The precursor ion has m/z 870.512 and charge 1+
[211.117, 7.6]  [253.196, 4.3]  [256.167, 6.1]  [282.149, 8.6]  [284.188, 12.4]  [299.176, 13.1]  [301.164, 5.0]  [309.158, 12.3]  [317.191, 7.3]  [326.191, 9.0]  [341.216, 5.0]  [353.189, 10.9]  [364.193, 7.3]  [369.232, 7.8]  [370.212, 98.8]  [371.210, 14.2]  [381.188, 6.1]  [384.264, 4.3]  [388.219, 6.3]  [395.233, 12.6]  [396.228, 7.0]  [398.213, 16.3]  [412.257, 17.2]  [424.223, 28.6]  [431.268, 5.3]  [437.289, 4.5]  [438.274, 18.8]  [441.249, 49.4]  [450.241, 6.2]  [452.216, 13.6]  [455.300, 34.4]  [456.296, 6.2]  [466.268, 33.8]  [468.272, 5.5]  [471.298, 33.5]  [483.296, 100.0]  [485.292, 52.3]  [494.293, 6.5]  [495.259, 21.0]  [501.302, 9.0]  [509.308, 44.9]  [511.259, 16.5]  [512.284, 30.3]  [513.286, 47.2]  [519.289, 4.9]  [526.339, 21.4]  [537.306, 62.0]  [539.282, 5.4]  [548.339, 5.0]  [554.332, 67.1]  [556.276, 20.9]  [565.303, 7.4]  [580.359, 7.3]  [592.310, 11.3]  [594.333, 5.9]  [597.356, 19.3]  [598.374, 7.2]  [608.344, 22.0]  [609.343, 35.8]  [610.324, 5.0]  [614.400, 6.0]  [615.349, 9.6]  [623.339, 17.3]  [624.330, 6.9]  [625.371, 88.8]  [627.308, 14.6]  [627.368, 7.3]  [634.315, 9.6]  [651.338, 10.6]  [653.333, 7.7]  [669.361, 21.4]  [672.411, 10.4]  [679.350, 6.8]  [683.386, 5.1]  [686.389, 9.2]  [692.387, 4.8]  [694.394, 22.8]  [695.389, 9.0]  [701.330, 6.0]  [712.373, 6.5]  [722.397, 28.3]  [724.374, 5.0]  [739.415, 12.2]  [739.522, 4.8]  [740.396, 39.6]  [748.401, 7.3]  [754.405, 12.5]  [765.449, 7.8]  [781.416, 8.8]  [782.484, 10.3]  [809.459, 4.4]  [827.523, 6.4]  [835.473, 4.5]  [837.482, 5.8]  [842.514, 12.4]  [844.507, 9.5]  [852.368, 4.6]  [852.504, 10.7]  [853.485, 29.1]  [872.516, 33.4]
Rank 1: ALANIAANI, probability 0.99
Modifications: none
Explained intensity: 43%
Protein match: Phosphatidylinositol 4-kinase alpha (PI4KA, P42356)
Taxon: Homo sapiens
Neutral mass: 869.505 Da
Peak labels: 256.167 (b3); 299.176 (y3-H2O); 353.189 (b4-NH3); 370.212 (b4); 371.210 (b4 isotope); 388.219 (y4); 412.257 (internal LANI); 455.300 (a5); 456.296 (a5 isotope); 466.268 (b5-NH3); 483.296 (b5); 501.302 (y5); 526.339 (a6); 537.306 (b6-NH3); 554.332 (b6); 608.344 (b7-NH3); 615.349 (y6); 625.371 (b7); 669.361 (y7-NH3); 686.389 (y7); 722.397 (b8-NH3); 739.415 (b8); 852.504 (precursor-H2O); 853.485 (precursor-NH3)

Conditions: The sample material stems from Homo sapiens. Conditions of this sample: material: pancreatic islets; clinical group: non-diabetic donor; treatment: none (untreated); extract: HLA class I-bound peptides (W6/32 immunoprecipitation). Take into account that no protease digestion was applied to these peptides. Spectrometer: timsTOF SCP.